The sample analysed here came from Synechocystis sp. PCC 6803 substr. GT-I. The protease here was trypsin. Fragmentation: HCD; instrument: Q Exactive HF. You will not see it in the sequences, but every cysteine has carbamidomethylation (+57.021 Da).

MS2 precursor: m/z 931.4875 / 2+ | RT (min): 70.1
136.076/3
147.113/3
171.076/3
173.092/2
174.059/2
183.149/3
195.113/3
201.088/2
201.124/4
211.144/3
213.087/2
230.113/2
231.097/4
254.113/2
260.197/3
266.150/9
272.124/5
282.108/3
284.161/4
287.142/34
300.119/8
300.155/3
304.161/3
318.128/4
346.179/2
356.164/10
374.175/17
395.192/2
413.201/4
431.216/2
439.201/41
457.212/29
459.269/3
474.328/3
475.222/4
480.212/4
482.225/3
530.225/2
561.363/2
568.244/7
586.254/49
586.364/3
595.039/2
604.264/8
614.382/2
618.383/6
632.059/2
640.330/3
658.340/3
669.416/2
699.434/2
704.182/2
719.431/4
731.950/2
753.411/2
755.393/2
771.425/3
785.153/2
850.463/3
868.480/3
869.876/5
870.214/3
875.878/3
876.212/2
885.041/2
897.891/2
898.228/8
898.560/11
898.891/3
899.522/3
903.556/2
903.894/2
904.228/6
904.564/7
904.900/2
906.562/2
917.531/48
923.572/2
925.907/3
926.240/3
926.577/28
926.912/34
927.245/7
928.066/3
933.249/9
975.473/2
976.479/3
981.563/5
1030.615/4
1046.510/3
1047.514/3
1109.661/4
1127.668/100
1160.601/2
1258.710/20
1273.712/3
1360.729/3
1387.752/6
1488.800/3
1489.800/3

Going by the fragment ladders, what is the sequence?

With m/z 931.4875 and charge 2+, the precursor has a neutral mass of 1860.960 Da.

Reading from the C-terminal end, the y series starts at water plus a proton (19.018):
y1 147.113: +128.095 = K
y2 260.197: +113.084 = L/I
y4 474.328: +214.131 = possibly L/I + T
y5 561.363: +87.035 = S
y6 618.383: +57.020 = G
y7 719.431: +101.048 = T
y9 917.531: +198.100 = possibly P + T
y10 1030.615: +113.084 = L/I
y11 1127.668: +97.053 = P
y12 1258.710: +131.042 = M
y13 1387.752: +129.042 = E
y14 1488.800: +101.048 = T
Beyond the last y ion, up to the whole peptide (MH+): 373.17 = a stretch of undetermined residues

b ladder as read from the N-terminus, with a proton (1.007) as the base:
b1 174.059: +173.052 = M with the terminal +42.01
b2 287.142: +113.083 = L/I
b3 374.175: +87.033 = S
b4 475.222: +101.047 = T
b5 604.264: +129.042 = E

From these steps alone: (+42.01)-MLSTEMPL[198.100]TGS[214.131]LK. Each L may be isoleucine.

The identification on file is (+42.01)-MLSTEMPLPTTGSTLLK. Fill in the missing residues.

Gap 198.100 -> PT (198.100)
Gap 214.131 -> TL (214.132)
Peptide mass: 1860.958 Da (calculated).

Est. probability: 99%
Labelled peaks: {"1127.668": "y11", "586.254": "b5-H2O", "917.531": "y9", "287.142": "b2", "457.212": "b4-H2O", "1258.710": "y12", "374.175": "b3", "356.164": "b3-H2O", "300.119": "internal-STE-H2O", "604.264": "b5", "1387.752": "y13", "618.383": "y6", "719.431": "y7", "318.128": "internal-STE", "231.097": "internal-TE", "1030.615": "y10", "1109.661": "y11-H2O", "201.124": "internal-LS", "475.222": "b4", "147.113": "y1", "1489.800": "y14 iso1", "300.155": "internal-PTT", "211.144": "internal-PL", "1488.800": "y14", "183.149": "internal-PL-CO", "474.328": "y4", "899.522": "y9-H2O", "260.197": "y2", "459.269": "y9^2", "346.179": "a3", "174.059": "b1", "431.216": "internal-LSTE", "213.087": "internal-TE-H2O", "561.363": "y5"}